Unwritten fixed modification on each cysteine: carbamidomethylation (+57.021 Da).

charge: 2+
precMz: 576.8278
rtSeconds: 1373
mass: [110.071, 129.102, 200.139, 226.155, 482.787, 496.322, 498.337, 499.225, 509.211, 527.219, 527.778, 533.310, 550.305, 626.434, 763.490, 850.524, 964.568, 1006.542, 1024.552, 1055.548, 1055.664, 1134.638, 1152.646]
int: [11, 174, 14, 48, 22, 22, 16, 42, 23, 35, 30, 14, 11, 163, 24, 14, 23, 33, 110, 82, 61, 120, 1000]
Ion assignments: imm H 110.071, y(1)-H2O 129.102, y(8)²⁺ 482.787, a(5) 499.225, b(5)-H2O 509.211, b(5) 527.219, y(9)²⁺ 533.310, y(5) 626.434, y(6) 763.490, y(7) 850.524, y(8) 964.568, b(9) 1006.542, p 1152.646
Candidates:
* STNSHPILRK: 0.99
Chemical formula: C49H85N17O15
Monoisotopic mass: 1151.6411 Da
Cleavages seen: 6 of 9
Protein match: F-box only protein 11 (FBXO11, Q86XK2)
Residues: 761-770
Organism: Homo sapiens

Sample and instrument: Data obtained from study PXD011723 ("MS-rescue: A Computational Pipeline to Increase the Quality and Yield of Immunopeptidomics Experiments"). The biological source of the sample is Homo sapiens. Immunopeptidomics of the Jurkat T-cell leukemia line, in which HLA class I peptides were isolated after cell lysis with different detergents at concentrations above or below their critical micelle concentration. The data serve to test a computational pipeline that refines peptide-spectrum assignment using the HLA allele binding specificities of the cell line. Undigested sample; no protease applied. The experiment used Orbitrap Fusion Lumos as its mass spectrometer.